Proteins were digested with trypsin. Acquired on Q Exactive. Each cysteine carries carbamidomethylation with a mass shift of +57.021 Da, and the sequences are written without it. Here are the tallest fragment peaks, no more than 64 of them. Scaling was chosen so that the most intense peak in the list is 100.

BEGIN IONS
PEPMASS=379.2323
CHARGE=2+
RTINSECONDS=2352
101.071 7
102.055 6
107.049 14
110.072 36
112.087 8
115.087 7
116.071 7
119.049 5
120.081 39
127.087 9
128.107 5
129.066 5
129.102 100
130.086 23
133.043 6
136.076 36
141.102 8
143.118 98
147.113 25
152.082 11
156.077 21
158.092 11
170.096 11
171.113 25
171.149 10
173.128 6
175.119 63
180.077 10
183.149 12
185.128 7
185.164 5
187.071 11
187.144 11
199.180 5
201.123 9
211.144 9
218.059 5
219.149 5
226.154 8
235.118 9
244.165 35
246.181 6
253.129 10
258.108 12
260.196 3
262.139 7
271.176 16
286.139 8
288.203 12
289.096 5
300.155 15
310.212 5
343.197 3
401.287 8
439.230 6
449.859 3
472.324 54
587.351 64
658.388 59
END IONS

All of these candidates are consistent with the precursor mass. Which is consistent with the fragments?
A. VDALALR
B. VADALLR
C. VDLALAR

B: VADALLR. Match counts for b and y ions: 5 for A, 8 for B and 2 for C.

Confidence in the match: 98%
Assignments: 175.119 -> y_1; 288.203 -> y_2; 401.287 -> y_3; 472.324 -> y_4; 587.351 -> y_5; 658.388 -> y_6; 171.113 -> b_2; 286.139 -> b_3; 158.092 -> y_1-17; 271.176 -> y_2-17; 143.118 -> a_2; 185.128 -> internal AL; 187.071 -> internal AD; 258.108 -> internal ADA; 300.155 -> internal DAL; 112.087 -> imm. R-17